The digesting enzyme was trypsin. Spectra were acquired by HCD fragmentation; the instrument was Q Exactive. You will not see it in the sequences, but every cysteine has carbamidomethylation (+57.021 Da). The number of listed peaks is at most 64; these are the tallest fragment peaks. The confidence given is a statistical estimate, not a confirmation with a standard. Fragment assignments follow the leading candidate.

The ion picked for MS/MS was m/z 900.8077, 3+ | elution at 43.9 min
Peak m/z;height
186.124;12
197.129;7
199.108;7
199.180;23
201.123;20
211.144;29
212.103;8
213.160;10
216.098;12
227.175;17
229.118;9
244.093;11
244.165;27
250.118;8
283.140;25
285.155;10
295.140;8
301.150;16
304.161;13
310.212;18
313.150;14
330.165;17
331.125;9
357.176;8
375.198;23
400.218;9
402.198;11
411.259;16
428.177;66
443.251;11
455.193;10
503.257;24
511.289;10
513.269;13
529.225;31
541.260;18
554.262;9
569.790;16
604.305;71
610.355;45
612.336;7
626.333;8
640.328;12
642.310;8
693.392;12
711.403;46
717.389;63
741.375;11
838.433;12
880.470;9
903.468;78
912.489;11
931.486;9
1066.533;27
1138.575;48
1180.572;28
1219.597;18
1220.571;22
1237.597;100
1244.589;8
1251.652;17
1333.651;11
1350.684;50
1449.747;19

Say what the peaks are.
- 186.124: int GK
- 199.108: int TP
- 201.123: int VT
- 211.144: int PI
- 213.160: int IV
- 216.098: int SQ
- 229.118: int DI
- 244.093: int QD
- 283.140: b3-H2O
- 285.155: int LGN
- 295.140: int PSQ-H2O
- 301.150: b3
- 304.161: y2
- 310.212: int PIV
- 313.150: int PSQ
- 331.125: int SQD
- 357.176: int QDI
- 375.198: y3
- 411.259: int PIVT
- 428.177: int PSQD
- 503.257: y4
- 511.289: b5
- 541.260: int PSQDI
- 569.790: b11^2
- 604.305: y5
- 610.355: b6
- 626.333: b12^2
- 640.328: int PSQDIV
- 693.392: b7-H2O
- 711.403: b7
- 717.389: y6
- 903.468: y7
- 1066.533: y8
- 1138.575: b11
- 1180.572: y9
- 1220.571: y10-NH3
- 1237.597: y10
- 1251.652: b12
- 1333.651: y11-NH3
- 1350.684: y11
- 1449.747: y12

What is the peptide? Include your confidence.
* DGKPIVTPSQDIVLGNYWLTQAER (0.99)

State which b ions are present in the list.
b3, b5, b6, b7, b11 and b12.

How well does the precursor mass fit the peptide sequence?
The theoretical value, m/z 900.8046, yields a relative error of +3.5 ppm.

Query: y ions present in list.
y2, y3, y4, y5, y6, y7, y8, y9, y10, y11 and y12.